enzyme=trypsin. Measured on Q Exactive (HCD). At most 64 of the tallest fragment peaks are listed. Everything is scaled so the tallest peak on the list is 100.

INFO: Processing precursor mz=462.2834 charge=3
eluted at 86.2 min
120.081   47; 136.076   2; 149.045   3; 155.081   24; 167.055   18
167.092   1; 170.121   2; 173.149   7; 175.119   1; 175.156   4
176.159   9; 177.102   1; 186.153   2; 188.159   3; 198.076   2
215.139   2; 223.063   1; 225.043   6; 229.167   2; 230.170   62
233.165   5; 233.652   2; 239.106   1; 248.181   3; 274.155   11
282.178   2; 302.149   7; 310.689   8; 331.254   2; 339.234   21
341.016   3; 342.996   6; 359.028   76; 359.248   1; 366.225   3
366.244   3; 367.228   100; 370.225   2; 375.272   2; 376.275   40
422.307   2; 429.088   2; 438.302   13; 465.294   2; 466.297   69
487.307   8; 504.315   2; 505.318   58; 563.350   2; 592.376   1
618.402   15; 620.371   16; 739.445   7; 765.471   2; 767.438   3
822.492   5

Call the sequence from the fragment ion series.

Precursor at m/z 462.2834 and 3+, hence neutral mass 1383.828 Da.

The y ions, taken from the C-terminus, build up from water plus a proton (19.018):
y1 376.275: +357.257 = K(+229.16)
y2 505.318: +129.043 = E
y3 618.402: +113.084 = L/I
y4 765.471: +147.069 = F
y5 822.492: +57.021 = G
Taking the last y ion from MH+ leaves 562.34 = a gap of unknown composition

b ions, from the N-terminus, starting at a proton (1.007):
b1 367.228: +366.221 = H with the terminal +229.16
b2 466.297: +99.069 = V
b3 563.350: +97.053 = P
b4 620.371: +57.021 = G
b5 767.438: +147.067 = F
Subtract the last b ion from the whole peptide (MH+, less water): 599.39 = a gap of unknown composition

The peptide in the match is [TMT6plex]-HVPGFIEK[TMT6plex], at 1383.828 Da by calculation. These steps cannot tell L from I.

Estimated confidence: 99%
Matched peaks: 120.081 -> imm F, 155.081 -> internal PG, 230.170 -> tag ion, 233.652 -> b2 2+, 282.178 -> b3 2+, 302.149 -> internal PGF, 310.689 -> b4 2+, 339.234 -> a1, 359.248 -> y1-NH3, 367.228 -> b1, 376.275 -> y1, 438.302 -> a2, 466.297 -> b2, 487.307 -> y2-H2O, 505.318 -> y2, 563.350 -> b3, 592.376 -> a4, 618.402 -> y3, 620.371 -> b4, 739.445 -> a5, 765.471 -> y4, 767.438 -> b5, 822.492 -> y5